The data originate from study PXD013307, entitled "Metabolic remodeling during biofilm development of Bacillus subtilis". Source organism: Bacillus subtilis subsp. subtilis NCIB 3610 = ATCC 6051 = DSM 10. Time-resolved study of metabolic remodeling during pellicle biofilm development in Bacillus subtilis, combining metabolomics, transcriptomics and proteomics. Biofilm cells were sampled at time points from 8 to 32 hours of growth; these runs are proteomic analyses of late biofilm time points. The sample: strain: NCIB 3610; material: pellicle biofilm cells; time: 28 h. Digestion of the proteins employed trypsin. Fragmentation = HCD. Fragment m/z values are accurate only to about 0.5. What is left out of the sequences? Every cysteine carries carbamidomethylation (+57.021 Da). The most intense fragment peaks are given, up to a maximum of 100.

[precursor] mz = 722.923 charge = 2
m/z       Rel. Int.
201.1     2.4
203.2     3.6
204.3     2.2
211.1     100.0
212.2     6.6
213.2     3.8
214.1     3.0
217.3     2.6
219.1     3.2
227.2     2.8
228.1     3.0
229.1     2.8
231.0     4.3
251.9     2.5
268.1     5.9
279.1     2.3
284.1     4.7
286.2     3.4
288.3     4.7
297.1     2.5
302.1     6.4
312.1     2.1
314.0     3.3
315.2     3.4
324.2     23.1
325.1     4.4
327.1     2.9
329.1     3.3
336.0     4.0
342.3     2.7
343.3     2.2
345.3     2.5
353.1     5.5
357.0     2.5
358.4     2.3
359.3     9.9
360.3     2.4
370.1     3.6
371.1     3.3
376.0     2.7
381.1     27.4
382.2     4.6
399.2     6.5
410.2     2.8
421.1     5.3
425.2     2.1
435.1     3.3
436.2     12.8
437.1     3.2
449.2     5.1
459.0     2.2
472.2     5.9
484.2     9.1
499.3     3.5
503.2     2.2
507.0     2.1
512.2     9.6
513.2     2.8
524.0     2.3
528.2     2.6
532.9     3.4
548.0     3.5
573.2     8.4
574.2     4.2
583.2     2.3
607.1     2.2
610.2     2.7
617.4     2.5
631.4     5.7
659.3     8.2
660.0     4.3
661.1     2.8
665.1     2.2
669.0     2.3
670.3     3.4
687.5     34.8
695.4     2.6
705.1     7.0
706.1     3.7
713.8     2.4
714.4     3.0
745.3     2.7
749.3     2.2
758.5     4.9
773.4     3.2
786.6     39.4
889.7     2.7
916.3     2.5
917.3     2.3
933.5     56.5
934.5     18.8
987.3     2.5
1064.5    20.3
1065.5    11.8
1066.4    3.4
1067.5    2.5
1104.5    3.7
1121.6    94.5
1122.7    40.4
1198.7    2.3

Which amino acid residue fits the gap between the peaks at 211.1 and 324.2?
Between the peaks lies a gap of 113.1, matching leucine or isoleucine (L/I), for which the residue mass is 113.1.

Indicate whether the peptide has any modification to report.
No modification to report.

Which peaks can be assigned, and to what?
288.3 → y2
359.3 → y3
472.2 → y4
573.2 → y5
687.5 → y6
786.6 → y7
933.5 → y8
1064.5 → y9
1121.6 → y10
211.1 → b2
324.2 → b3
381.1 → b4
512.2 → b5
659.3 → b6
484.2 → a5
360.3 → y3 isotope
382.2 → b4 isotope
513.2 → b5 isotope
574.2 → y5 isotope
934.5 → y8 isotope
1065.5 → y9 isotope
1122.7 → y10 isotope

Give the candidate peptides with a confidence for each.
PILGMFVNTLALR (prob. 0.98)

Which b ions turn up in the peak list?
b2, b3, b4, b5 and b6.

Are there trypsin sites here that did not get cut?
No missed cleavages.

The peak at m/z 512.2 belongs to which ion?
At m/z 512.2: b5, corresponding to the first 5 residues (PILGM), charge 1+.

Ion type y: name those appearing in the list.
y2, y3, y4, y5, y6, y7, y8, y9 and y10.